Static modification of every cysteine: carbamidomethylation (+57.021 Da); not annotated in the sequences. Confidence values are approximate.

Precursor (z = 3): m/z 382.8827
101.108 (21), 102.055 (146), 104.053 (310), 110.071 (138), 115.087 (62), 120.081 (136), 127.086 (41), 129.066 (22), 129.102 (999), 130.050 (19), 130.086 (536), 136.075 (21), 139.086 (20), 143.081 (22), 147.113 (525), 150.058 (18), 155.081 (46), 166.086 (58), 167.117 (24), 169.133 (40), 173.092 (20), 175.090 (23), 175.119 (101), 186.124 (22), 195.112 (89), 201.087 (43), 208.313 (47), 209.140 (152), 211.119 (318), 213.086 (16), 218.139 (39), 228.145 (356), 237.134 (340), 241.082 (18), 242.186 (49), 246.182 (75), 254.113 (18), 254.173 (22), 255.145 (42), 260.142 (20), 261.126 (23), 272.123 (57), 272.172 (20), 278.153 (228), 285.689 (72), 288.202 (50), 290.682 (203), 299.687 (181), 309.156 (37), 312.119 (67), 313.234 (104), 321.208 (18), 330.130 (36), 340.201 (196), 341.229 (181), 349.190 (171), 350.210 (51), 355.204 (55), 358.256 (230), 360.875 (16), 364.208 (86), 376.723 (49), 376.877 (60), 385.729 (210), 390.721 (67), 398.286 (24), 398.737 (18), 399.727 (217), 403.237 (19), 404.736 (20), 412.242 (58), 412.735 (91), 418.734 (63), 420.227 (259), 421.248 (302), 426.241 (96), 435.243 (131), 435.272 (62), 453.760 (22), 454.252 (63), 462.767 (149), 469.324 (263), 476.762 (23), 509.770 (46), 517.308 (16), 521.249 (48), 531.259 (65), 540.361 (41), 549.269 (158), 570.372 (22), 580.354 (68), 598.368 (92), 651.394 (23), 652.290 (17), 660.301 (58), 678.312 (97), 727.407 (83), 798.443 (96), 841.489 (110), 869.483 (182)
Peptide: ARLKEEAAMK (99%)
Chemical formula: C48H87N15O15S
Calculated mass: 1145.6227 Da
Matched intensity: 66%
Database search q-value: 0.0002
Stretches of unproven order: A1-R2
Fragment annotation:
  147.113 y1 +K
  278.153 y2 +M
  349.190 y3 +A
  420.227 y4 +A
  549.269 y5 +E
  678.312 y6 +E
  228.145 b2 +AR
  341.229 b3 +L
  469.324 b4 +K
  598.368 b5 +E
  299.687 b5^2+
  727.407 b6 +E
  364.208 b6^2+
  798.443 b7 +A
  399.727 b7^2+
  869.483 b8 +A
  435.243 b8^2+
  129.102 y1-H2O
  130.086 y1-NH3
  260.142 y2-H2O
  261.126 y2-NH3
  531.259 y5-H2O
  660.301 y6-H2O
  211.119 b2-NH3
  580.354 b5-H2O
  290.682 b5-H2O^2+
  355.204 b6-H2O^2+
  390.721 b7-H2O^2+
  426.241 b8-H2O^2+
  313.234 a3
  570.372 a5
  841.489 a8
  376.877 prec-H2O^3+
  115.087 internal AA-CO
  143.081 internal AA
  173.092 internal EA-CO
  201.087 internal EA
  242.186 internal LK
  254.113 internal EAA-H2O
  272.123 internal EAA
  312.119 internal EEA-H2O
  330.130 internal EEA
  398.286 internal RLK
  101.108 K immonium
  102.055 E immonium
  104.053 M immonium

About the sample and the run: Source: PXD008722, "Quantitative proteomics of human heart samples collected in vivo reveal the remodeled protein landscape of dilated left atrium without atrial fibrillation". Sampled organism(s): Homo sapiens. Sample details: material: right atrium biopsy; clinical group: mitral valve regurgitation; fraction: 1. Proteolysis: trypsin. The instrument was Q Exactive, and the fragmentation method was HCD.